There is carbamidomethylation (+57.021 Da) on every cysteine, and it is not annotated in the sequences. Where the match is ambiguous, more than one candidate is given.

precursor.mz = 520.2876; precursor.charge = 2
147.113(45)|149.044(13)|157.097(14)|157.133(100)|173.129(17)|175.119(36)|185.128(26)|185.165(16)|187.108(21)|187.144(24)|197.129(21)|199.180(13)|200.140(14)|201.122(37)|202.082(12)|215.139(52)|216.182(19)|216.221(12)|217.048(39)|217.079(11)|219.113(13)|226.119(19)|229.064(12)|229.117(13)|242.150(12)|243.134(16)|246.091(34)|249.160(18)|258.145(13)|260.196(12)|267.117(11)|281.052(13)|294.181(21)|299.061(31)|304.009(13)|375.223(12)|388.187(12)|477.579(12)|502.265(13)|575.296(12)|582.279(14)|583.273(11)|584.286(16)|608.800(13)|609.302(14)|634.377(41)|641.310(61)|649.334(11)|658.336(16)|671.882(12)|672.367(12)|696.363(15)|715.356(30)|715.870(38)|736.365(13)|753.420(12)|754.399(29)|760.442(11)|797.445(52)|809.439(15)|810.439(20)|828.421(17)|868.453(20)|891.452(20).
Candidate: ELYLSSSLK
Match confidence: 98%
Runners-up: none in contention
Molecular formula: C47H78N10O16 | Explained intensity: 17% | Backbone bonds with an ion: 4 of 8 | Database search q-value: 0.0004 | From protein: Ubiquitin carboxyl-terminal hydrolase 8 (USP8, Q0IIM6) | Neutral mass: 1038.561 Da | Order not fixed by the main ion series: E1-L2, L4-S7
What each peak is: y1 at 147.113; y2 at 260.196; y6 at 634.377; y7 at 797.445; b2 at 243.134; b3-H2O at 388.187; a2 at 215.139

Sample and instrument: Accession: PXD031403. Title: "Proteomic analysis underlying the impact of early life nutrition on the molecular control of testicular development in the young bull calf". The material is from Bos taurus. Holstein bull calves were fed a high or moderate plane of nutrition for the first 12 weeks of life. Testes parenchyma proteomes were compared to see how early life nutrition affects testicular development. Recorded for this sample: material: testes parenchyma. Peptides were generated by digestion with trypsin. Fragmentation was carried out by HCD, with Q Exactive as the instrument.